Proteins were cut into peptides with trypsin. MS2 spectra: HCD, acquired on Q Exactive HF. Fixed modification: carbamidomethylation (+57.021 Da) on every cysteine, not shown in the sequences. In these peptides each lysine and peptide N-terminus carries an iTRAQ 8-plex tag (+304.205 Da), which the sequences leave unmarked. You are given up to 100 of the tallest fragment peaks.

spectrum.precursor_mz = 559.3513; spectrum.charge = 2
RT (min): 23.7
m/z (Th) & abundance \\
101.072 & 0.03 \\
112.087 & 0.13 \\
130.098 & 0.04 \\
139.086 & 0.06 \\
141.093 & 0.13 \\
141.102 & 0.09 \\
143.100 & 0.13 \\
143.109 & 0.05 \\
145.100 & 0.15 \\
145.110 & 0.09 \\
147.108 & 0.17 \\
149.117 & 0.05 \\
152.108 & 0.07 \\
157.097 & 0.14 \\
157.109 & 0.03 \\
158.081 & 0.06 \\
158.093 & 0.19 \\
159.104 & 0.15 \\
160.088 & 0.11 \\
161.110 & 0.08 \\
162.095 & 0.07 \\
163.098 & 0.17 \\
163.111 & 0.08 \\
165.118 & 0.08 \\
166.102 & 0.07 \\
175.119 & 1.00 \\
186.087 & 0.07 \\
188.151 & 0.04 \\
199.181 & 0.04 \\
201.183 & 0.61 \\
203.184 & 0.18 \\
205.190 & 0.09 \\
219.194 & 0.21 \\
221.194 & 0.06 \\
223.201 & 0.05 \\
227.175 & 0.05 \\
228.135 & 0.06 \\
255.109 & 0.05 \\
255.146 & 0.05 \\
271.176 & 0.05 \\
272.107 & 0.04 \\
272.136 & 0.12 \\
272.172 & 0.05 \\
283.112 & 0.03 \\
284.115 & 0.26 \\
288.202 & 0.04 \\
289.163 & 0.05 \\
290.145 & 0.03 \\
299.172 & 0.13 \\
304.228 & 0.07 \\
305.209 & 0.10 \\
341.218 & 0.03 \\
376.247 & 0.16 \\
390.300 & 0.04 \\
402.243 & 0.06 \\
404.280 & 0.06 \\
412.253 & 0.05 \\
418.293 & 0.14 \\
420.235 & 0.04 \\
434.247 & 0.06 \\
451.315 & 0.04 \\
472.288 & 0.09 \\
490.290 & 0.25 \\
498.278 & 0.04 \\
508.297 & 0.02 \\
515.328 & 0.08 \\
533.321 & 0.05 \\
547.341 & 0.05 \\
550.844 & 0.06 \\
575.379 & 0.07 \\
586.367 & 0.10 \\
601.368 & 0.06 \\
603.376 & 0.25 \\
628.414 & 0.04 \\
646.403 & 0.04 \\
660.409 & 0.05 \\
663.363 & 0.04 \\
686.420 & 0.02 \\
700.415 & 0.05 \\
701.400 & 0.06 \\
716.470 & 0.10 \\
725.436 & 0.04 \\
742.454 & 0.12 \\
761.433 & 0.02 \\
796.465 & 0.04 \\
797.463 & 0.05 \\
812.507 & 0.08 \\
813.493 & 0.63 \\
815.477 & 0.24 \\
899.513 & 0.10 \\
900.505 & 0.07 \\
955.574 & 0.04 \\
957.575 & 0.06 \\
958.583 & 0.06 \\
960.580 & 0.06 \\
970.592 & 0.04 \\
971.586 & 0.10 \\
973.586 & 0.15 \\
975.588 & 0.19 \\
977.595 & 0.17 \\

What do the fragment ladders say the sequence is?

Neutral precursor mass: 1116.688 Da, from m/z 559.3513 at charge 2+.

y ladder from the C-terminus, baseline water + proton = 19.018:
y1 175.119: +156.101 = R
y2 289.163: +114.044 = N
y3 402.243: +113.080 = L/I
y4 515.328: +113.085 = L/I
y5 628.414: +113.086 = L/I
y6 742.454: +114.040 = N
From the last y ion to the whole peptide (MH+): 375.24 = A with the terminal +304.21

b series, N-terminal residue first, counted from a proton (1.007):
b1 376.247: +375.240 = A with the terminal +304.21
b2 490.290: +114.043 = N
b3 603.376: +113.086 = L/I
b4 716.470: +113.094 = L/I
From the last b ion up to MH+ less water: 383.21 = a gap, left open

The peptide matched here is ANILLNR; its mass is calculated as 1116.692 Da. The masses do not tell L from I, so that choice is not read from the ladders.

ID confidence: probable, 90%
Could also be: ANLIINR, unlikely, 10%
Assigned peaks (first sequence): 112.087 R-NH3 immonium, 157.109 y(1)-H2O, 158.093 y(1)-NH3, 175.119 y(1), 272.136 y(2)-NH3, 289.163 y(2), 341.218 internal NIL, 376.247 b(1), 402.243 y(3), 472.288 b(2)-H2O, 490.290 b(2), 515.328 y(4), 550.844 parent-NH3^2, 575.379 a(3), 603.376 b(3), 628.414 y(5), 716.470 b(4), 725.436 y(6)-NH3, 742.454 y(6), 812.507 b(5)-NH3